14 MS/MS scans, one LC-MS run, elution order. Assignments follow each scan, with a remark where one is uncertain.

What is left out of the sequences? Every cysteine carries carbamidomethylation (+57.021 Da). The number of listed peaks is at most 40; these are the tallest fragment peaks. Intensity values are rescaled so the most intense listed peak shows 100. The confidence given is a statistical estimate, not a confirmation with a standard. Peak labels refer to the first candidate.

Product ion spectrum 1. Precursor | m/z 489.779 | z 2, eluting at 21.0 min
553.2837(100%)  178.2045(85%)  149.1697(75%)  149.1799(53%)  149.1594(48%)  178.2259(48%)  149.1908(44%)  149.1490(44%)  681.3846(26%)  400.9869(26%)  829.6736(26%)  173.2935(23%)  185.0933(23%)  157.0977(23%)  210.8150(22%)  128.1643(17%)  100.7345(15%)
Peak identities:
157.0977,a2
185.0933,b2
553.2837,y5
681.3846,y6
Sequences that fit:
1. SPLKPHGSR (85%)
Intensity explained: 25%
Backbone bonds with an ion: 3 of 8

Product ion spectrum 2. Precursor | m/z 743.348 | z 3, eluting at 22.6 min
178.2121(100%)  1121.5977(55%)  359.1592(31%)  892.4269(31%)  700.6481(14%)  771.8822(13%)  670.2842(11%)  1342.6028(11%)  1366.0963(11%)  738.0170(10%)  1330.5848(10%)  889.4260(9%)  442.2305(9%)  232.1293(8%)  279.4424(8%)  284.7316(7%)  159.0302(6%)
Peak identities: none
Sequences that fit: no confident match

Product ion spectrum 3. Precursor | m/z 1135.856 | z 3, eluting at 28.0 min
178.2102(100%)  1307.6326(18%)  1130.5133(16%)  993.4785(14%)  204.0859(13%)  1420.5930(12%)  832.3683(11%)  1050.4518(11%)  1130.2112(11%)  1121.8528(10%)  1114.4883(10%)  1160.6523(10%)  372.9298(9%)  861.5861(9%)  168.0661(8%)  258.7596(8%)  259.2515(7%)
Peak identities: none
Sequences that fit: unidentified

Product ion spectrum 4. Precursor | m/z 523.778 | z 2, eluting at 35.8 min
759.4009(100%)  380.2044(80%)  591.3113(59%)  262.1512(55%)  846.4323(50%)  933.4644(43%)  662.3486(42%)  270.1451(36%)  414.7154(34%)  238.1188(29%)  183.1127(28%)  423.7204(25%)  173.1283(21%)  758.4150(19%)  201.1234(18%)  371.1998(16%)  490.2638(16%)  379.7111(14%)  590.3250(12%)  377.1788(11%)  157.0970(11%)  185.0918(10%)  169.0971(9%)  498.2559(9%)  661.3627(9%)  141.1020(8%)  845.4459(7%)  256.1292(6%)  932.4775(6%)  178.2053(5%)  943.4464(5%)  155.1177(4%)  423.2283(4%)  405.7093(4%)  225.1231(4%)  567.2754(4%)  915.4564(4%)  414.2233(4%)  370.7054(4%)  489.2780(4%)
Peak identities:
157.0970,SP-CO internal
173.1283,a2
183.1127,b2-H2O
185.0918,SP internal
201.1234,b2
270.1451,b3-H2O
371.1998,y7-H2O++
380.2044,y7++
414.7154,y8-H2O++
423.7204,y8++
662.3486,y6
759.4009,y7
846.4323,y8
Sequences that fit:
1. SLSPSKGENK (50%)
Another precursor seems to contribute: LSSPATLNSR (2+, m/z 523.29): y2 262.1512, y4 489.2780, y5 590.3250, y6 661.3627, y7 758.4150, y8 845.4459, y9 932.4775

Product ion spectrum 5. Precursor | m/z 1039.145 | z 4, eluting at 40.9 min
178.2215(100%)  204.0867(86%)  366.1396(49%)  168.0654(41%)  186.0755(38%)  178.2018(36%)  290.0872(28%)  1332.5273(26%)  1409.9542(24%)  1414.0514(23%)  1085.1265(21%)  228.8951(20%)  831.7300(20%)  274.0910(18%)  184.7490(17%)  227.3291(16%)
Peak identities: none
Sequences that fit: not identified

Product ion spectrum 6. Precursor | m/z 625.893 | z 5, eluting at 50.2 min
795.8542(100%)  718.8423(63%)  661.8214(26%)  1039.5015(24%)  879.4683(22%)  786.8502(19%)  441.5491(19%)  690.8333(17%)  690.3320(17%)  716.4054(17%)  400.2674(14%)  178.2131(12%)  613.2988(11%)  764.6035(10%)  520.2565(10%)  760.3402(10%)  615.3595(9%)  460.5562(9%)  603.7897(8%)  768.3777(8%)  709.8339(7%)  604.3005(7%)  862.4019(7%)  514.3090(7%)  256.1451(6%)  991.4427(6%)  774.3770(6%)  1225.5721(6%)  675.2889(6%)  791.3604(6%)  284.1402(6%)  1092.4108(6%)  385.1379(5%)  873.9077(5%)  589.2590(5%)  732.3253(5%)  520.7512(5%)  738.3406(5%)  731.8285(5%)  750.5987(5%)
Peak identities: none
Sequences that fit: unidentified

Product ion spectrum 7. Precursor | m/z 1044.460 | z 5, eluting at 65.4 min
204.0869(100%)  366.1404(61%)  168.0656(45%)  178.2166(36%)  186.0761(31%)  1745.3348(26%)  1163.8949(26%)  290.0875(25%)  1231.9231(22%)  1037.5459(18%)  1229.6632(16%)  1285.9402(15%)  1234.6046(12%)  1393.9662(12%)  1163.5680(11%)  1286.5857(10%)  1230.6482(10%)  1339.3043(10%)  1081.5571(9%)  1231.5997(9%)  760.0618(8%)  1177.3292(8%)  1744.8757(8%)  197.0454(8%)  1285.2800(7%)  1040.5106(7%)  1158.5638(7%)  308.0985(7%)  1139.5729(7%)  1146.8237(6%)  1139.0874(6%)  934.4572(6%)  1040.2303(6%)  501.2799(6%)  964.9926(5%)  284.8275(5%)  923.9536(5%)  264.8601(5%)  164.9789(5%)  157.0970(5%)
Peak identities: none
Sequences that fit: none found

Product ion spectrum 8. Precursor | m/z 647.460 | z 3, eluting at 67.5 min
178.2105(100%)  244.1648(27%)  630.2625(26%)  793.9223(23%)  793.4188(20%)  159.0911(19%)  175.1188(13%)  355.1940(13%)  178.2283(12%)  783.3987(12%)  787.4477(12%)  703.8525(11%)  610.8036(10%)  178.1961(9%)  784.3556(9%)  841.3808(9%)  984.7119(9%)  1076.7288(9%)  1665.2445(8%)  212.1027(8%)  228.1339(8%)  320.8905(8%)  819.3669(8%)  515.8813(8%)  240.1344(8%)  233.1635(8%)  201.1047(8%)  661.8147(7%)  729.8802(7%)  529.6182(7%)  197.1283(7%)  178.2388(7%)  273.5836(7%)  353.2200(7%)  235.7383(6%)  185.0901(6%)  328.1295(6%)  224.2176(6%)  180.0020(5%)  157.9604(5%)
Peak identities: none
Sequences that fit: unknown

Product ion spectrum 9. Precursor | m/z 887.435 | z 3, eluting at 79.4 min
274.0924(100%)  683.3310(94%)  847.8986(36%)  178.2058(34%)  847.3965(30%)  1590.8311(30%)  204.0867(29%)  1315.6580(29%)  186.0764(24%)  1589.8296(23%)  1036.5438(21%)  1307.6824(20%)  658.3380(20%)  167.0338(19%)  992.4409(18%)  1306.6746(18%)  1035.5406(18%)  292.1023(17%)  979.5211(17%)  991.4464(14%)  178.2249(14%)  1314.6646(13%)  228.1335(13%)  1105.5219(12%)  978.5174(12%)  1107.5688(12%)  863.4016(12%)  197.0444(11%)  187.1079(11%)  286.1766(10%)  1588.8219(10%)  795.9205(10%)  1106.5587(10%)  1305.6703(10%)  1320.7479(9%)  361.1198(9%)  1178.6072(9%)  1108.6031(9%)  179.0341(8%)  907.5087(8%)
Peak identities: none
Sequences that fit: unknown

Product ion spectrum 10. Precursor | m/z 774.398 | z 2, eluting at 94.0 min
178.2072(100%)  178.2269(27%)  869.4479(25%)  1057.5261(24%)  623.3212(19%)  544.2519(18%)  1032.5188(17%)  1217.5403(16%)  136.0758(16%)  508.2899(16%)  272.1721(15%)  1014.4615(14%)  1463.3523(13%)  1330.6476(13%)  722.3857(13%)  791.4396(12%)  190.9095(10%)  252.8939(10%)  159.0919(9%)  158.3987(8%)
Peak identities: none
Sequences that fit: no reliable match

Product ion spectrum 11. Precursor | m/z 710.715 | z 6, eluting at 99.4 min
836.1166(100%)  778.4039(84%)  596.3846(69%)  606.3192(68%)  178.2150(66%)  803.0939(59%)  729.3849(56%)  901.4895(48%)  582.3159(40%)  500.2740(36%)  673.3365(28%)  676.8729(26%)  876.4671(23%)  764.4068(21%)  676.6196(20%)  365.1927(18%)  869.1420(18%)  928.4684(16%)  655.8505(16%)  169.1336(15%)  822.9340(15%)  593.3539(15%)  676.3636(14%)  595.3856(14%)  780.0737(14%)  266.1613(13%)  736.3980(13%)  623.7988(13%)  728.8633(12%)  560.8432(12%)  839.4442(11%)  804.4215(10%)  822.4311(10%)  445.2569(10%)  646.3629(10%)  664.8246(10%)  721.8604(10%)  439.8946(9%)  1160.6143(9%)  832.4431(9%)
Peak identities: none
Sequences that fit: none found

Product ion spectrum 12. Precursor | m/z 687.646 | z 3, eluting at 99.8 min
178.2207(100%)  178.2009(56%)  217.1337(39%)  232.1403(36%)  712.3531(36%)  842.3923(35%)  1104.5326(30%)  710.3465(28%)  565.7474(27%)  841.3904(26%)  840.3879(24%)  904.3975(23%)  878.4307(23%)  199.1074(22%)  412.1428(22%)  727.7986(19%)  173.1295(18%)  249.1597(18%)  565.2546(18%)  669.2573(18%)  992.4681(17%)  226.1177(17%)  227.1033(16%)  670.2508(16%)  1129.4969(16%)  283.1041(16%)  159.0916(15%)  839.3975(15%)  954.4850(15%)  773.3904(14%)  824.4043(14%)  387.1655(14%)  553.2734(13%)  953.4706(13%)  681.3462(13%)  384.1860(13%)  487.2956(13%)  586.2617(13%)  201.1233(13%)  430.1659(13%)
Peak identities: none
Sequences that fit: unassigned

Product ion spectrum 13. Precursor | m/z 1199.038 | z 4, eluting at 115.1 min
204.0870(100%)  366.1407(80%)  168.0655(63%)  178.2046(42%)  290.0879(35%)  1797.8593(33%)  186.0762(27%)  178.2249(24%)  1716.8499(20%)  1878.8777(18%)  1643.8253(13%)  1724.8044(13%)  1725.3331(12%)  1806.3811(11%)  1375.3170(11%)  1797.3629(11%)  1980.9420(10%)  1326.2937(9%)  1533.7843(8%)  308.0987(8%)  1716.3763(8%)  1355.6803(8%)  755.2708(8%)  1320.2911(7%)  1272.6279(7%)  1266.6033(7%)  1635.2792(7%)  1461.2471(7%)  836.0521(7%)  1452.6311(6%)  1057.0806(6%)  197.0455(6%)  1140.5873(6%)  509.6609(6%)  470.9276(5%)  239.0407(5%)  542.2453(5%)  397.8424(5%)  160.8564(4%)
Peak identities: none
Sequences that fit: no peptide assigned

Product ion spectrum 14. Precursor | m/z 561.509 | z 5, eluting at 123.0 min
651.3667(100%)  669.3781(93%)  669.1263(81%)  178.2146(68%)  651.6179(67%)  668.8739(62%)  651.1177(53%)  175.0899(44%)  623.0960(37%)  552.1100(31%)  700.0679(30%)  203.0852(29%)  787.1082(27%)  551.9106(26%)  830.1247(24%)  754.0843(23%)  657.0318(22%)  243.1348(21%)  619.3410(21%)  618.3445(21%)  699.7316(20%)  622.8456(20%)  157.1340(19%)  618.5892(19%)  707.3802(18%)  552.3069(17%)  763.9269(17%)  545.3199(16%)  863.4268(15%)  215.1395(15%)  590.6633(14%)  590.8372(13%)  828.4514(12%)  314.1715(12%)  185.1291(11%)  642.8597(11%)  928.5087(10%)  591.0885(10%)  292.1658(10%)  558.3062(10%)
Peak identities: none
Sequences that fit: unassigned

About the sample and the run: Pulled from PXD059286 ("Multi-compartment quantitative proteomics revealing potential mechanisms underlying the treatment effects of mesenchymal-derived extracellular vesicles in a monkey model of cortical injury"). This sample is of Macaca mulatta origin. High Select depletion of abundant plasma proteins, detergent-cocktail extraction, precipitation and on-pellet trypsin digestion (SEPOD); nano-LC on 65 cm CSH C18 column, 180 min gradient, Orbitrap Fusion Lumos DDA, 240k MS1, HCD MS2 in Orbitrap. Recorded for this sample: material: depleted plasma; health: cortical injury of primary motor cortex; time: 14 days after injury (before second infusion). The digestion used trypsin. MS/MS on Orbitrap Fusion Lumos, fragmentation by HCD.